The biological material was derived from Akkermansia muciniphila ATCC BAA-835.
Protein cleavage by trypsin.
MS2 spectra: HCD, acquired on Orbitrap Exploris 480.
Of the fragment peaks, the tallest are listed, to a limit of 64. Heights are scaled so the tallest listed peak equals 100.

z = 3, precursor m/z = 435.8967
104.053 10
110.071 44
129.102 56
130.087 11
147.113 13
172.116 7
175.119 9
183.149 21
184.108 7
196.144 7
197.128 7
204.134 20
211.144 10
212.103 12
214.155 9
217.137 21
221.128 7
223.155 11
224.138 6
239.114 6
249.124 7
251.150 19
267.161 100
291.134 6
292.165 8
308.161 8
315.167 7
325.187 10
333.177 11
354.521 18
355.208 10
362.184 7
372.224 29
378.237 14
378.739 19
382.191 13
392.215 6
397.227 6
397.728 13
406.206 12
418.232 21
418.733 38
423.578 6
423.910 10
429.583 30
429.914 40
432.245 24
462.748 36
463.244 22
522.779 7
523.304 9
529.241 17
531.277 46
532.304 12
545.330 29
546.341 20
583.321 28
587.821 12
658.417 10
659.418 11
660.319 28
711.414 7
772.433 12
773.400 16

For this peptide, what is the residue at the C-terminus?
It is arginine (R).

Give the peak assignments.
{"Imm-M": 104.053, "Imm-H": 110.071, "y1": 175.119, "a2": 217.137, "y4^2+": 267.161, "y8^3+": 354.521, "b3": 382.191, "y9^3+": 392.215, "y6^2+": 406.206, "y7^2+": 462.748, "int(HLYD)": 529.241, "y8^2+": 531.277, "y9^2+": 587.821}

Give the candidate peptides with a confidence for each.
MLHLYDTRTR
Confidence: confident
Probable second peptide in the scan: NPLIVEGK (2+, m/z 435.26): y1 147.113, y2 204.134, b2 212.103, b3 325.187, y3 333.177, y4 432.245, y5 545.330, y6 658.417